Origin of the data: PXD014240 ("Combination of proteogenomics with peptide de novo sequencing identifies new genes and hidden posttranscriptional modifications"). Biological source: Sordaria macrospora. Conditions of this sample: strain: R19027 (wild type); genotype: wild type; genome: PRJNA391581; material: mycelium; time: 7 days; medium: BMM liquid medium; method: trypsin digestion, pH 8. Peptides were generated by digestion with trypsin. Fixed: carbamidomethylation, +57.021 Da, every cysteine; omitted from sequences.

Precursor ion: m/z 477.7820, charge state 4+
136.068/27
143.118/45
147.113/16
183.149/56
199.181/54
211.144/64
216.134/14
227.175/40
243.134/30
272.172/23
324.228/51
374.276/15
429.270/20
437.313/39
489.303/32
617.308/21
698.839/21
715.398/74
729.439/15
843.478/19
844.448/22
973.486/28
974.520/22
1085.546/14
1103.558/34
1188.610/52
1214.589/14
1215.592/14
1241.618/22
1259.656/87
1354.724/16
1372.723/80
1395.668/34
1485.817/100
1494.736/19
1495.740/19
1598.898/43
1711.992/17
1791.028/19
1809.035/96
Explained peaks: {"147.113": "y1", "183.149": "internal-PL-CO", "199.181": "internal-LI-CO", "211.144": "internal-PL", "216.134": "internal-SK", "227.175": "internal-LI", "324.228": "internal-PLI", "374.276": "y3", "437.313": "internal-PLIL", "489.303": "y4", "715.398": "y6", "844.448": "y7", "973.486": "y8", "1188.610": "y10", "1259.656": "y11", "1354.724": "y12-H2O", "1372.723": "y12", "1485.817": "y13", "1598.898": "y14", "1711.992": "y15", "1791.028": "y16-H2O", "1809.035": "y16"}
Plausible peptides: {"VPLILLASKEEPEDKVK": "99%"}
Molecular formula: C87H150N20O27
Monoisotopic mass: 1907.0979 Da
Explained intensity: 71%
Species: Sordaria macrospora
Precursor neutral mass: 1907.099 Da
Probable co-eluting peptide: GLLEVYEEMNSNKKPR [z=4] - y2 272.172, y6 729.439, y7 843.478, y8 974.520, y9 1103.558, y11 1395.668, y12 1494.736